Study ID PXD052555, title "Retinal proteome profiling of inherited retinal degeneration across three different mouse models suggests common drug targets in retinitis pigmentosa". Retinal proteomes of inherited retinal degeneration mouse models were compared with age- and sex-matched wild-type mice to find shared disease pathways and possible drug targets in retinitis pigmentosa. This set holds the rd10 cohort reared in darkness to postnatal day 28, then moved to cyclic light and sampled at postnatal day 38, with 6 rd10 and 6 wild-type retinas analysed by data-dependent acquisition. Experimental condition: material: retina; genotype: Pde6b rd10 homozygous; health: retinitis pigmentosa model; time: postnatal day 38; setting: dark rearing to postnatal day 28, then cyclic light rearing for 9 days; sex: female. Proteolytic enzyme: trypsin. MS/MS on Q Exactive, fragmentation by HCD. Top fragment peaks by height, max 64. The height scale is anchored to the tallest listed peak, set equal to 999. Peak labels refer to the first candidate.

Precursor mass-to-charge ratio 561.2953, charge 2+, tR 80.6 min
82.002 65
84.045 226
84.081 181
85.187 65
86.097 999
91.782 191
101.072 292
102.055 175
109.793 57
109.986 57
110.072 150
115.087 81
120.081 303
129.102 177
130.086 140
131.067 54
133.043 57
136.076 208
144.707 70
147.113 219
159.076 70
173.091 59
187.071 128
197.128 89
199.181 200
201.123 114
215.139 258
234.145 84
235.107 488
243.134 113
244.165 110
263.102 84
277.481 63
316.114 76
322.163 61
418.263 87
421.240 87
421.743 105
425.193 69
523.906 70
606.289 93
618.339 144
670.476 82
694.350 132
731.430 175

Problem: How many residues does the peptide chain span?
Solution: Residue count: 10.

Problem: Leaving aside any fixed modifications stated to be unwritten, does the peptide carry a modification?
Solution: None to report.

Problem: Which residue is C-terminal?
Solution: The residue is lysine (K).

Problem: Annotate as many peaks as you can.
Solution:
86.097 → Imm-L/I
235.107 → a2
120.081 → Imm-F
101.072 → Imm-Q
215.139 → internal IE-CO
84.045 → Imm-E-H2O
147.113 → y1
84.081 → Imm-K-NH3
129.102 → y1-H2O
102.055 → Imm-E
731.430 → y7
130.086 → y1-NH3
201.123 → internal IS
243.134 → internal IE
421.240 → y8-H2O++
418.263 → y4
234.145 → y2
263.102 → b2

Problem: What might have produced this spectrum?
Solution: DFQIEAAISK, very strong, 99%

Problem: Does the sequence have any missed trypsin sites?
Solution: The peptide contains none.

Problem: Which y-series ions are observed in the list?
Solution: y1, y2, y4 and y7.